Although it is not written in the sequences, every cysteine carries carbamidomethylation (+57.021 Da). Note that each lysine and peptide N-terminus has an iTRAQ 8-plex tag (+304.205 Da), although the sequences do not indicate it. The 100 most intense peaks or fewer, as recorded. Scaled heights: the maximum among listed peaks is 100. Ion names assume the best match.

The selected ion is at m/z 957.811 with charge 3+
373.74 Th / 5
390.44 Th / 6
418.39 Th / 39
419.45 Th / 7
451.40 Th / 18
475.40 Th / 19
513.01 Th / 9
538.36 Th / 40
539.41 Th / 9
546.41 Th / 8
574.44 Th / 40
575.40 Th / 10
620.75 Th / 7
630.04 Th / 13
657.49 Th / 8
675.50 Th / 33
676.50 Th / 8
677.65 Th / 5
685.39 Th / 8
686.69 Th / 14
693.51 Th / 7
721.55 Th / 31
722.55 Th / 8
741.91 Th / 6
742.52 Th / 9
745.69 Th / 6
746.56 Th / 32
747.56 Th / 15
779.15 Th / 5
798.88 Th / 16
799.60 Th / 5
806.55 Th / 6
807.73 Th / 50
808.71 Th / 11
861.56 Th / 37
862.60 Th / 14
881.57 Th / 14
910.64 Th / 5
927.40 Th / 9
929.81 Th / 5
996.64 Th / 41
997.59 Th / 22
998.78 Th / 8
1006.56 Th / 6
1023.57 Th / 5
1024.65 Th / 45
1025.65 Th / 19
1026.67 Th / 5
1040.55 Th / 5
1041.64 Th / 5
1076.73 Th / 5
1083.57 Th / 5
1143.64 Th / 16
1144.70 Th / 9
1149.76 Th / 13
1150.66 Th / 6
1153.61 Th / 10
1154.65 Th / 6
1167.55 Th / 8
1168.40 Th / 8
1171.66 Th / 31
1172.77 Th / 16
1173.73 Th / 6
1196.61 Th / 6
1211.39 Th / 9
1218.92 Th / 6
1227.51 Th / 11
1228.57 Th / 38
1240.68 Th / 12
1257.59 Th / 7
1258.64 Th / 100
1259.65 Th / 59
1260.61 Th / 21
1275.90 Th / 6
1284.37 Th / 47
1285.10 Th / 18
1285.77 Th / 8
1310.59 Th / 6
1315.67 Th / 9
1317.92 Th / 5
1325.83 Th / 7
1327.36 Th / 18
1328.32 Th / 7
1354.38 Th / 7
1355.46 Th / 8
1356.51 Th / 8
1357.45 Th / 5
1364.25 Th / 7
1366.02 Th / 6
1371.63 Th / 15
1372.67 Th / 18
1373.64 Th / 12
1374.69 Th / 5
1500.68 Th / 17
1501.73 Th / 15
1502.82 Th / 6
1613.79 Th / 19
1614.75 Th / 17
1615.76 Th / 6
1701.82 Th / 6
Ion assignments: y(1)+ at 451.40, y(2)+ at 538.36, y(3)+ at 675.50, y(4)+ at 746.56, y(4)++ at 373.74, y(5)+ at 861.56, y(6)+ at 1024.65, y(6)++ at 513.01, y(7)+ at 1171.66, y(11)++ at 779.15, y(17)++ at 1149.76, y(19)++ at 1227.51, b(1)+ at 418.39, b(2)+ at 475.40, b(3)+ at 574.44, b(4)+ at 721.55, b(5)+ at 881.57, b(7)+ at 1143.64, b(9)+ at 1315.67, b(10)+ at 1372.67, b(11)+ at 1500.68, b(18)++ at 1167.55, b(19)++ at 1211.39, y(3)-H2O+ at 657.49, y(7)-H2O+ at 1153.61, a(1)+ at 390.44, a(3)+ at 546.41, a(4)+ at 693.51, y(8)++ or b(8)++ at 630.04, y(9)++ or b(10)++ at 686.69, y(12)++ or b(12)++ at 807.73, b(8)-H2O+ or y(8)-H2O+ at 1240.68, b(8)+ or y(8)+ at 1258.64, y(12)+ or b(12)+ at 1613.79, b(1)+ 13C at 419.45, y(2)+ 13C at 539.41, b(3)+ 13C at 575.40, y(3)+ 13C at 676.50, b(4)+ 13C at 722.55, y(4)+ 13C at 747.56, y(5)+ 13C at 862.60, y(6)+ 13C at 1025.65, b(7)+ 13C at 1144.70, y(7)+ 13C at 1172.77, b(10)+ 13C at 1373.64, b(11)+ 13C at 1501.73
Best candidate: IGVFCDFDGGQLSFYDAHSK - 0.99
Modified residues: only the fixed ones
Chemical formula: C116[13C]14H191N31[15N]2O38S
Theoretical neutral mass: 2870.4159 Da
Bond coverage: 16 of 19
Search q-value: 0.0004
Protein: Fibronectin type III and SPRY domain containing 1-like (Fsd1l, A0A0G2JZ60)
Measured neutral mass: 2870.411 Da
Order taken from the database: D6-F7, D8-G9, L12-S13

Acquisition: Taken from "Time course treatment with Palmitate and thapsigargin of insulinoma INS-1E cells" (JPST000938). Taxonomy: Rattus rattus. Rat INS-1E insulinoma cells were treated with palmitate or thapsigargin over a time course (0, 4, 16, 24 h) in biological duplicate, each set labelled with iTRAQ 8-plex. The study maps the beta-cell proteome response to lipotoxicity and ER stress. Recorded for this sample: material: INS-1E insulinoma cells; strain: INS-1E. The digestion used trypsin. Instrument and fragmentation method: LTQ Orbitrap Velos, CID. Fragment tolerance: 0.5 m/z.